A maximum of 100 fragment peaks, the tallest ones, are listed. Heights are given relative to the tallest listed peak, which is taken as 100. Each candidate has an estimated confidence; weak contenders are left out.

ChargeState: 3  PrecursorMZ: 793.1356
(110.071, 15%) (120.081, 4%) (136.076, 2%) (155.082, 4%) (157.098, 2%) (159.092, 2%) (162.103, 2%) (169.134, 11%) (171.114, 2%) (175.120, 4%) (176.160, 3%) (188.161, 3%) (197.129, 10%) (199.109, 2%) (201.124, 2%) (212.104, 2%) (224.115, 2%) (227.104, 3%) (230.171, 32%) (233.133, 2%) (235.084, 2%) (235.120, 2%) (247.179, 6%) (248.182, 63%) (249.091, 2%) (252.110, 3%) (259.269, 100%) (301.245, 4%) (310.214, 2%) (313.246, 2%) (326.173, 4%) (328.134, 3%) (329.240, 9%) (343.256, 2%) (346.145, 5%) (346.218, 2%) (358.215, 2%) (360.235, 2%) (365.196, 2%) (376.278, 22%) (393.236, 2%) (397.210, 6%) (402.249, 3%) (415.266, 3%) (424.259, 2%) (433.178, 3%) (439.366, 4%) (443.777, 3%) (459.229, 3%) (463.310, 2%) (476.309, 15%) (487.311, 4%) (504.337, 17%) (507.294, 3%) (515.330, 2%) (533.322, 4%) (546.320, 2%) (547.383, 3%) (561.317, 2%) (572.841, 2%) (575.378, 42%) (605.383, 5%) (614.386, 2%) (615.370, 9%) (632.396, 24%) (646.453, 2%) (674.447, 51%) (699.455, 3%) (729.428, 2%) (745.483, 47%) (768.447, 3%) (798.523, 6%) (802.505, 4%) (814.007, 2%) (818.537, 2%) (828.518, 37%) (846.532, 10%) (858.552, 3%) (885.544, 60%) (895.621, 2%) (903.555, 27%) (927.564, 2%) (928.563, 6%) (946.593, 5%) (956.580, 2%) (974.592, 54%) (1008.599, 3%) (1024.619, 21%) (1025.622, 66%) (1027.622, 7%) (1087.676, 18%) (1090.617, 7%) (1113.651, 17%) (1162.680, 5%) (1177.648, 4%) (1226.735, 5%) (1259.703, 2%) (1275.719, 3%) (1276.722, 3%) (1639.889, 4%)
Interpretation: [+229.1629]-VFVVATGALLSPTM[+15.9949]IQQK[+229.1629]
Match confidence: 99%
Mods: a TMT 6/10/11-plex tag on the N-terminus, oxidation on M14 and a TMT 6/10/11-plex tag on K18
Elemental formula: C103[13C]8H187N23[15N]2O29S
Error: -0.3 ppm
Intensity explained: 55%
Backbone bonds with an ion: 14 of 17
Source protein: Stage V sporulation protein AD (spoVAD, P40869)
Protein positions: 302-319
Taxon: Bacillus subtilis
Order not shown by the fragments: P12-I15
Marked peaks:
- 120.08: imm F
- 171.11: internal-VA
- 199.11: internal-PT
- 201.12: internal-LS
- 230.17: whole tag
- 249.09: internal-TM[+15.9949]
- 301.25: a(1)
- 328.13: internal-PTM[+15.9949]-H2O
- 329.24: b(1)
- 346.15: internal-PTM[+15.9949]
- 376.28: y(1)
- 433.18: internal-SPTM[+15.9949]
- 459.23: internal-PTM[+15.9949]I
- 476.31: b(2)
- 487.31: y(2)-NH3
- 504.34: y(2)
- 547.38: a(3)
- 575.38: b(3)
- 614.39: y(3)-H2O
- 615.37: y(3)-NH3
- 632.40: y(3)
- 646.45: a(4)
- 674.45: b(4)
- 745.48: b(5)
- 818.54: a(6)
- 828.52: b(6)-H2O
- 846.53: b(6)
- 885.54: b(7)-H2O
- 903.56: b(7)
- 946.59: a(8)
- 956.58: b(8)-H2O
- 974.59: b(8)
- 1087.68: b(9)
- 1090.62: y(7)
- 1113.65: y(8)-CH4SO
- 1177.65: y(8)
- 1226.74: y(9)-CH4SO

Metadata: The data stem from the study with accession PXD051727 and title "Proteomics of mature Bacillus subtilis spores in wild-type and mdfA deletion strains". The sample originates from Bacillus subtilis PY79. The study asks how metabolic differentiation during sporulation, which depends on the mdfA (yjbA) gene, affects the proteome of mature Bacillus subtilis spores. Wild-type and mdfA deletion spores were labelled with two TMT10plex tags (129C and 130N), combined, and split into eight high-pH reversed-phase fractions. The peptides come from proteins digested with trypsin. The instrument in this experiment was Orbitrap Fusion.